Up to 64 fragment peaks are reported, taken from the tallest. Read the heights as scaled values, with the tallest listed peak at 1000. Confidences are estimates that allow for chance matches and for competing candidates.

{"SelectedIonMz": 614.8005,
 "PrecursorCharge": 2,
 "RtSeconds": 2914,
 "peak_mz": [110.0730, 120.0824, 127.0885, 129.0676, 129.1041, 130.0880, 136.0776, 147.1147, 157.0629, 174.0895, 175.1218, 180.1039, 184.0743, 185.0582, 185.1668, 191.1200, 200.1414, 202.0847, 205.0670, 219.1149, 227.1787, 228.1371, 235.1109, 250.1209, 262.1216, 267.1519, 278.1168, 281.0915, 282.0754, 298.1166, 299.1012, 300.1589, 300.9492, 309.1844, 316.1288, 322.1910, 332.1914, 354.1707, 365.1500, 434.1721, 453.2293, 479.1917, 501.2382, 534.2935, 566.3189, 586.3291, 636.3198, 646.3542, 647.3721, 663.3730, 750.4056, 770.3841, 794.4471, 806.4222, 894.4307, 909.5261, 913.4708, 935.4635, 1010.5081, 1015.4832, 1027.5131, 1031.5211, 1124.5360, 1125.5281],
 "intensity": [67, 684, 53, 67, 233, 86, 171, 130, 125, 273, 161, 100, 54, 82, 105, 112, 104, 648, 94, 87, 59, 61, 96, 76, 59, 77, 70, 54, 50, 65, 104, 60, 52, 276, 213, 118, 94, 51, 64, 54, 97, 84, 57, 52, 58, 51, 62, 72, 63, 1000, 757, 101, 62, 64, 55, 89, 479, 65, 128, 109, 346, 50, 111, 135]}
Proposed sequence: NSNYSPLMFR
Confidence in the match: 99%
Modified residues: none | Elemental formula: C54H81N15O16S | Calculated monoisotopic mass: 1227.5706 Da | Explained intensity: 61% | Organism: Leuconostoc gelidum | Residues the ladder does not order: N1-S2
Fragment matches:
120.08 Imm-F
136.08 Imm-Y
174.09 a2
175.12 y1
184.07 b2-H2O
185.06 b2-NH3
202.08 b2
250.12 internal NY-CO
278.12 internal NY
298.12 b3-H2O
299.10 b3-NH3
316.13 b3
322.19 y2
332.19 y5(2+)
365.15 internal SNY
453.23 y3
479.19 b4
566.32 y4
663.37 y5
750.41 y6
913.47 y7
1027.51 y8

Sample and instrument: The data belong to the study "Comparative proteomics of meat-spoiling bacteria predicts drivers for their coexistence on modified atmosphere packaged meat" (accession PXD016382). The peptides result from digestion with trypsin. The mass spectrometer used was Q Exactive HF-X, with HCD as the fragmentation method.